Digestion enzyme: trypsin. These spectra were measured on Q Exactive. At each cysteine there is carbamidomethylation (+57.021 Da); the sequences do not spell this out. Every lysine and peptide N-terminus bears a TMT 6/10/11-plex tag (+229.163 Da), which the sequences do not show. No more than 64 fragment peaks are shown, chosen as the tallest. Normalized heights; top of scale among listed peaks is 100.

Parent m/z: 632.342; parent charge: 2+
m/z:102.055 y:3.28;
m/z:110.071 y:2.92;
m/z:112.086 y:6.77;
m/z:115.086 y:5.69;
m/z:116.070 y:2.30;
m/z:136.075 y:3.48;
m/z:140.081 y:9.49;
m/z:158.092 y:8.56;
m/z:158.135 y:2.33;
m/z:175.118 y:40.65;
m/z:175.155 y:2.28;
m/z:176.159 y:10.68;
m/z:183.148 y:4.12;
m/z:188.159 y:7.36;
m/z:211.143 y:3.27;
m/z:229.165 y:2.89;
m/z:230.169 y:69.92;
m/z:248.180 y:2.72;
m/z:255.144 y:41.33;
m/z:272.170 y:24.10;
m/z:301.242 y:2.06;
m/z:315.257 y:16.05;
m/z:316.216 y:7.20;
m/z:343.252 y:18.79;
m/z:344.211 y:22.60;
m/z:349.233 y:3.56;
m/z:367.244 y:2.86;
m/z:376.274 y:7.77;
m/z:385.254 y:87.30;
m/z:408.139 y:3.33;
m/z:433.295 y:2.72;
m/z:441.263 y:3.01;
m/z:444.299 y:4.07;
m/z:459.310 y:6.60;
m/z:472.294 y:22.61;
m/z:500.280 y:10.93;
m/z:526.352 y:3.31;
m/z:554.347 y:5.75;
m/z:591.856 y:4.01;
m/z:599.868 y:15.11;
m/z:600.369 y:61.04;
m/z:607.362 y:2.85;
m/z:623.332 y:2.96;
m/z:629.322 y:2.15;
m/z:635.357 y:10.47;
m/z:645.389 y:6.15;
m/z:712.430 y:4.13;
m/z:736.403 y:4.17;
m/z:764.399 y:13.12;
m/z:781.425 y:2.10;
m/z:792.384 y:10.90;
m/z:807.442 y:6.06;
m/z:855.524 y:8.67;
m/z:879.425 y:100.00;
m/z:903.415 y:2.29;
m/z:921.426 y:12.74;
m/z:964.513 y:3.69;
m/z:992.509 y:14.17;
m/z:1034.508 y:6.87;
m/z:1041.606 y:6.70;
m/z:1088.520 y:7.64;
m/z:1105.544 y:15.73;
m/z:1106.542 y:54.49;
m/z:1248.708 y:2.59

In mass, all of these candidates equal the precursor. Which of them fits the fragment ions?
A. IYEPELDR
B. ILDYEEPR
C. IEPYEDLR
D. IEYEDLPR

(D)
Matches among the b and y ions: 5 for A, 5 for B, 5 for C and 13 for D.

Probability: 0.99
Ions assigned: imm E at 102.055; imm R-NH3 at 112.086; imm Y at 136.075; y1-NH3+ at 158.092; y1+ at 175.118; int(LP-CO) at 183.148; int(LP) at 211.143; whole tag at 230.169; y2-NH3+ at 255.144; y2+ at 272.170; a1+ at 315.257; b1+ at 343.252; y3-H2O+ at 367.244; y3+ at 385.254; int(YED) at 408.139; a2+ at 444.299; b2+ at 472.294; y4+ at 500.280; a3+ at 607.362; precursor-H2O++ at 623.332; y5+ at 629.322; b3+ at 635.357; a4+ at 736.403; b4+ at 764.399; y6+ at 792.384; b5+ at 879.425; y7-H2O+ at 903.415; y7+ at 921.426; a6+ at 964.513; b6+ at 992.509